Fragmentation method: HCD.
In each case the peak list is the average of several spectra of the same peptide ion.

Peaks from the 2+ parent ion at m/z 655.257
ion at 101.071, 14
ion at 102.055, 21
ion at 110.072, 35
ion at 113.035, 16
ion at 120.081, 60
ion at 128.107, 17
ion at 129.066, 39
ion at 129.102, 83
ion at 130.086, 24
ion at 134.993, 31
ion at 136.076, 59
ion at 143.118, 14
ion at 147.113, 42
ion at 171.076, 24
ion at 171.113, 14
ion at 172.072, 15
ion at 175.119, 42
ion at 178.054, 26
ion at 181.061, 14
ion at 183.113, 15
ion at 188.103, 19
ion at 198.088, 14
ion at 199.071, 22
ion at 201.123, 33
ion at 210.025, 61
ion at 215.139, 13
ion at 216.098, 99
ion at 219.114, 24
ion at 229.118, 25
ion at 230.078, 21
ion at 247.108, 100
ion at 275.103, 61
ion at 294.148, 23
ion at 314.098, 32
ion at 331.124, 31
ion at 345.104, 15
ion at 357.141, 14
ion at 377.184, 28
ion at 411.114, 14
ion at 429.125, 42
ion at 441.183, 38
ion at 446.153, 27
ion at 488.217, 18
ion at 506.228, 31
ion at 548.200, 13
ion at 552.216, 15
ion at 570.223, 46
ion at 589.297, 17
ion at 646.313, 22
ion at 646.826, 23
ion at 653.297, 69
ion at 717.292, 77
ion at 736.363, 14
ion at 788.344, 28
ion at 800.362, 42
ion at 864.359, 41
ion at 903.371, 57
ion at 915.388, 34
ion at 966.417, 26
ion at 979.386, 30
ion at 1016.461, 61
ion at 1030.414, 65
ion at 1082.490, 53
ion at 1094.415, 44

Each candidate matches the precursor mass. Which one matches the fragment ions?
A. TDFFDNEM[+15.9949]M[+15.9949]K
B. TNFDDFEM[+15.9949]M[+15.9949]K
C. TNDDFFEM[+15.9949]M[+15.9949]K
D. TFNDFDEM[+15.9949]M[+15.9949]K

It is C, TNDDFFEM[+15.9949]M[+15.9949]K. The b and y ions that match come to 4 for A, 7 for B, 11 for C and 4 for D.

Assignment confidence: 99%
Identified fragments: imm E at 102.055, imm F at 120.081, y(1)-H2O at 129.102, y(1)-NH3 at 130.086, y(1) at 147.113, a(2) at 188.103, b(2)-H2O at 198.088, b(2)-NH3 at 199.071, b(2) at 216.098, y(2) at 294.148, b(3)-NH3 at 314.098, b(3) at 331.124, int. NDD at 345.104, y(3)-CH4SO at 377.184, b(4)-NH3 at 429.125, y(3) at 441.183, b(4) at 446.153, y(4)-CH4SO at 506.228, y(4)-H2O at 552.216, y(4) at 570.223, y(5)-CH4SO at 653.297, y(5) at 717.292, y(6)-CH4SO at 800.362, y(6) at 864.359, y(7)-CH4SO at 915.388, y(7) at 979.386, y(8)-CH4SO at 1030.414, y(8) at 1094.415